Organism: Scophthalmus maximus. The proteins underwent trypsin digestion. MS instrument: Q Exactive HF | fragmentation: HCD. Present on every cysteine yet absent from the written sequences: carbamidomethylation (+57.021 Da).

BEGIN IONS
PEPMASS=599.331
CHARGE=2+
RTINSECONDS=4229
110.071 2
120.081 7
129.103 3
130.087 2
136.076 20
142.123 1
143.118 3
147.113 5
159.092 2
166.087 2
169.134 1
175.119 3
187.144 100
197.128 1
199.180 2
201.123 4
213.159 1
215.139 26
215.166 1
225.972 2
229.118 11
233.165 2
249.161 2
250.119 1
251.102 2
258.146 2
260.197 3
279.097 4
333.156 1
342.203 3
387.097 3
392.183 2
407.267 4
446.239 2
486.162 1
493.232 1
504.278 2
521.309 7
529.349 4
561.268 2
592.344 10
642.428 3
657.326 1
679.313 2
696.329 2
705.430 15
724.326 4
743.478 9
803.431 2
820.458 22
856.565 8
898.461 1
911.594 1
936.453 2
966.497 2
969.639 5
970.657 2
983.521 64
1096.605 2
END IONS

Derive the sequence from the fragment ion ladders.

Precursor m/z 599.331 at 2+ works out to 1196.647 Da neutral mass.

Reading the y ions from the C-terminus, with water plus a proton (19.018) as the start:
y1 147.113: +128.095 = K
y2 260.197: +113.084 = L/I
y3 407.267: +147.070 = F
y4 521.309: +114.042 = N
y5 592.344: +71.035 = A
y6 705.430: +113.086 = L/I
y7 820.458: +115.028 = D
y8 983.521: +163.063 = Y
y9 1096.605: +113.084 = L/I
From the last y ion to the whole peptide (MH+): 101.05 = T

b ions in order from the N-terminus, measured from a proton (1.007):
b2 215.139: +214.132 = tentatively L/I + T, order unknown
b4 493.232: +278.093 = tentatively D + Y, or F + M, or M + M(+15.99), order unknown

The assignment is TLYDLANFLK, and calculation gives its mass as 1196.644 Da. The mass differences alone cannot distinguish L from I.

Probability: 99%
Assigned peaks: 187.144 -> a2+; 983.521 -> y8+; 215.139 -> b2+; 820.458 -> y7+; 136.076 -> Y immonium; 705.430 -> y6+; 229.118 -> DL internal; 592.344 -> y5+; 120.081 -> F immonium; 521.309 -> y4+; 147.113 -> y1+; 279.097 -> YD internal; 201.123 -> DL-CO internal; 407.267 -> y3+; 129.103 -> y1-H2O+; 260.197 -> y2+; 130.087 -> y1-NH3+; 966.497 -> y8-NH3+; 251.102 -> YD-CO internal; 392.183 -> LYD internal; 803.431 -> y7-NH3+; 1096.605 -> y9+; 504.278 -> y4-NH3+; 446.239 -> LANF internal; 333.156 -> ANF internal; 493.232 -> b4+; 197.128 -> b2-H2O+